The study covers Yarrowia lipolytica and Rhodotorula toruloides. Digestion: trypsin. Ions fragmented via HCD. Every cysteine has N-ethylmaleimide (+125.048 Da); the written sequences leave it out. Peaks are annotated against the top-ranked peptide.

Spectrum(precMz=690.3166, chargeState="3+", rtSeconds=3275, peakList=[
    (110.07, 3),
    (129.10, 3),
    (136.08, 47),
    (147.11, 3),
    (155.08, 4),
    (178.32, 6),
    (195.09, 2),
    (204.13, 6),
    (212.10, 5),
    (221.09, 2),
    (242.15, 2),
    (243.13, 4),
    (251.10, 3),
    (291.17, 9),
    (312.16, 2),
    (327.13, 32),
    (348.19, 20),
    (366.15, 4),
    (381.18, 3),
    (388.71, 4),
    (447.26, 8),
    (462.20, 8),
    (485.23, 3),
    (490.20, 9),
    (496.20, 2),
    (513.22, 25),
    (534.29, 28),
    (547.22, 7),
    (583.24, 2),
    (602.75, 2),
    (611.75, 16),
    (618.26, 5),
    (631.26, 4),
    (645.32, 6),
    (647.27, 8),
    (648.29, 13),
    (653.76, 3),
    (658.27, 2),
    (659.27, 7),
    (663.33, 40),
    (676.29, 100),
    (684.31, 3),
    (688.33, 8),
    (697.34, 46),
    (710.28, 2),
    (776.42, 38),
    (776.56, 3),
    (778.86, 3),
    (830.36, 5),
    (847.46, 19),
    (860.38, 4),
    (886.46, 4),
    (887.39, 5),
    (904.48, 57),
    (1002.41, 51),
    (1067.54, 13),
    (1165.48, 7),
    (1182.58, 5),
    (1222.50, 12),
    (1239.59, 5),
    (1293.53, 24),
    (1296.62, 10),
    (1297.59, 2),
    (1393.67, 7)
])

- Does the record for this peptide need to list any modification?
  The answer is no.

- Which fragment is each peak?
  {"147.11": "y1 +K", "204.13": "y2 +G", "291.17": "y3 +S", "348.19": "y4 +G", "447.26": "y5 +V", "534.29": "y6 +S", "663.33": "y7 +E", "776.42": "y8 +L", "388.71": "y8++", "847.46": "y9 +A", "904.48": "y10 +G", "1067.54": "y11 +Y", "1182.58": "y12 +D", "1239.59": "y13 +G", "1296.62": "y14 +G", "1393.67": "y15 +P", "697.34": "y15++", "195.09": "b2 +HG", "513.22": "b5 +NGF", "676.29": "b6 +Y", "830.36": "b8 +PG", "887.39": "b9 +G", "1002.41": "b10 +D", "1165.48": "b11 +Y", "583.24": "b11++", "1222.50": "b12 +G", "611.75": "b12++", "1293.53": "b13 +A", "647.27": "b13++", "129.10": "y1-H2O", "645.32": "y7-H2O", "688.33": "y15-H2O++", "659.27": "b6-NH3", "602.75": "b12-H2O++", "485.23": "a5", "648.29": "a6", "684.31": "p-H2O+++", "155.08": "int. PG", "212.10": "int. PGG", "221.09": "int. YG", "242.15": "int. GAL", "243.13": "int. LE", "327.13": "int. PGGD", "490.20": "int. PGGDY", "547.22": "int. PGGDYG", "110.07": "imm. H", "136.08": "imm. Y"}

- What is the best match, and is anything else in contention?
  HGNGFYPGGDYGALESVGSGK, probability 99%

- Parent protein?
  histone deacetylase (RHTO0S_04e11804g, A0A061ARW6, Rhodotorula toruloides), residues 393 to 413 (other genes whose proteins hold it: 2).